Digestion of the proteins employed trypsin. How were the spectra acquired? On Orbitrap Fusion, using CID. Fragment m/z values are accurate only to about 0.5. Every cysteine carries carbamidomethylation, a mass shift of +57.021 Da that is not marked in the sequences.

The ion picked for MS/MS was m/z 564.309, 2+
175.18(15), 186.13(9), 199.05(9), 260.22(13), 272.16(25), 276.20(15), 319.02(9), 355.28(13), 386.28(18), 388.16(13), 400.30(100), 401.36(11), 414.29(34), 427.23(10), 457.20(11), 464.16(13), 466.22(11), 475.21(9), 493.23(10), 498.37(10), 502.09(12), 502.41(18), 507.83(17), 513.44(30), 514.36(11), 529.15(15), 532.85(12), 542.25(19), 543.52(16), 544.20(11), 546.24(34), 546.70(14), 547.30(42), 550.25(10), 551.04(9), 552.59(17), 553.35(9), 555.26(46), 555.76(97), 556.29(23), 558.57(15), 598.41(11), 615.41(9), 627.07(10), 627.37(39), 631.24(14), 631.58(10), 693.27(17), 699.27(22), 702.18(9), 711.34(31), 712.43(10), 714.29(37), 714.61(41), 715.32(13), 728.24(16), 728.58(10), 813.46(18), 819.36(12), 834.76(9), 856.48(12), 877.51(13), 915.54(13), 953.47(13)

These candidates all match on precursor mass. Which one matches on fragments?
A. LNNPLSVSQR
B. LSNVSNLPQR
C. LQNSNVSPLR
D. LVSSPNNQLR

Option B, LSNVSNLPQR. Matched ions (b and y): 4 for A, 12 for B, 4 for C and 7 for D.

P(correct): 0.99
Ions assigned: 400.30 = y3; 555.76 = parent-H2O++; 714.61 = y6; 627.37 = y5; 414.29 = b4; 513.44 = y4; 813.46 = y7; 386.28 = a4; 507.83 = y9++; 175.18 = y1; 953.47 = b9; 401.36 = y3 13C; 514.36 = y4 13C; 728.58 = b7; 615.41 = b6